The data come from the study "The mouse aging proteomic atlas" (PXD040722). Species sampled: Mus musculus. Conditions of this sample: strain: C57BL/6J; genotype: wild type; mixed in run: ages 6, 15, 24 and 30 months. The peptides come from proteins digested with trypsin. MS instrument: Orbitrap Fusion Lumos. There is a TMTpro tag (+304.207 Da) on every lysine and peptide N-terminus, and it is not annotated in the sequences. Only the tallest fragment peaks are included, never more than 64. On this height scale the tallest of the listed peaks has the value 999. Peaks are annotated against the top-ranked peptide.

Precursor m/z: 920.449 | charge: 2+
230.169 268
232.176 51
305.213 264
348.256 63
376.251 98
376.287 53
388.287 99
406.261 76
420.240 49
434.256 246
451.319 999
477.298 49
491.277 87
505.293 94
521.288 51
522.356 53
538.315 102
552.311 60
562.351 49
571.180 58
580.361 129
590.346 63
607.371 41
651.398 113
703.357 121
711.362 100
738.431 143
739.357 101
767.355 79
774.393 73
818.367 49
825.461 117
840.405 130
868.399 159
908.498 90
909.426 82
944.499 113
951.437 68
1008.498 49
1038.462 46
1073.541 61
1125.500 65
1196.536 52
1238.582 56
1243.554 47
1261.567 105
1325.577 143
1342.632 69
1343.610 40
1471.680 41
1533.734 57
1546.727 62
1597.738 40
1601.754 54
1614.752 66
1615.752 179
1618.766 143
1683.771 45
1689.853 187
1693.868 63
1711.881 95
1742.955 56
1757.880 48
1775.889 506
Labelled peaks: 305.213 = whole tag; 406.261 = a1; 434.256 = b1; 451.319 = y1; 521.288 = b2; 562.351 = y2-H2O; 580.361 = y2; 651.398 = y3; 711.362 = a3; 738.431 = y4; 739.357 = b3; 825.461 = y5; 840.405 = a4; 868.399 = b4; 908.498 = y6-CH4SO; 951.437 = b5-CH4SO; 1038.462 = b6-CH4SO; 1125.500 = b7-CH4SO; 1196.536 = b8-CH4SO; 1325.577 = b9-CH4SO
Interpretation: ESW(+31.99)EM(+15.99)SSAEK (good)
PTMs: dioxidation on W3 and oxidation on M5 | Molecular formula: C65[13C]14H124N14[15N]4O29S | Calculated mass: 1838.8853 Da | Bonds covered: 9 of 9 | Neutral mass: 1838.883 Da | Residues the ladder does not order: none